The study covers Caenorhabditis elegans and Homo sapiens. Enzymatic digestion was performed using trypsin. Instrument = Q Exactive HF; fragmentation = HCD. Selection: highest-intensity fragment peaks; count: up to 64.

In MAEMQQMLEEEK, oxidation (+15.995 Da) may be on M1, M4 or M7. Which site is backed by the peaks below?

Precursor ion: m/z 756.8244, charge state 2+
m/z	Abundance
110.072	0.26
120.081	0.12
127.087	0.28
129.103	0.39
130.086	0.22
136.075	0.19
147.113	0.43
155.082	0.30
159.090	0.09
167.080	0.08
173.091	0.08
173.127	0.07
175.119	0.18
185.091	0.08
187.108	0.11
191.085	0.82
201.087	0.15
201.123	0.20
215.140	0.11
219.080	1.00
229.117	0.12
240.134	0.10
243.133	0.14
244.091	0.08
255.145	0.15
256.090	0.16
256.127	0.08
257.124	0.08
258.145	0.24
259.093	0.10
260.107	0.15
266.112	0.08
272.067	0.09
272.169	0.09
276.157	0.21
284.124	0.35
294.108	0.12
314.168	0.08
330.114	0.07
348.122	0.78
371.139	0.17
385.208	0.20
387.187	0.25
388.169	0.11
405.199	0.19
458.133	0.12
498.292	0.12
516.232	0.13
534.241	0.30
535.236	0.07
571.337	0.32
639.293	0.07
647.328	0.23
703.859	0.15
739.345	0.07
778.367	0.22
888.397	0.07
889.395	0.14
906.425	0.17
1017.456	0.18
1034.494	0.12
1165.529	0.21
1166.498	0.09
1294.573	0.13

M(ox)AEMQQMLEEEK, modified at M1. b2 at 219.080, b3 at 348.122 and y9 at 1165.529 can be matched with the modification on M1, but not with it on M4. The observation of b2 at 219.080, b3 at 348.122 and y6 at 778.367 is consistent with M1 and inconsistent with M7.

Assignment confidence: high
Peak labels: b2 at 219.080, a2 at 191.085, b3 at 348.122, y1 at 147.113, y1-H2O at 129.103, b3-CH4SO at 284.124, b2-CH4SO at 155.082, y4 at 534.241, y3-H2O at 387.187, y2-H2O at 258.145, y5 at 647.328, y6 at 778.367, y1-NH3 at 130.086, y2 at 276.157, y9 at 1165.529, y3 at 405.199, y8-NH3 at 1017.456, y7 at 906.425, internal-AE at 201.087, internal-MQ at 260.107, internal-LE at 243.133, y7-NH3 at 889.395, y4-H2O at 516.232, y10 at 1294.573, y8 at 1034.494, internal-LE-CO at 215.140, y3-NH3 at 388.169, internal-EE at 259.093, internal-QQ at 257.124, internal-AE-CO at 173.091, b3-H2O at 330.114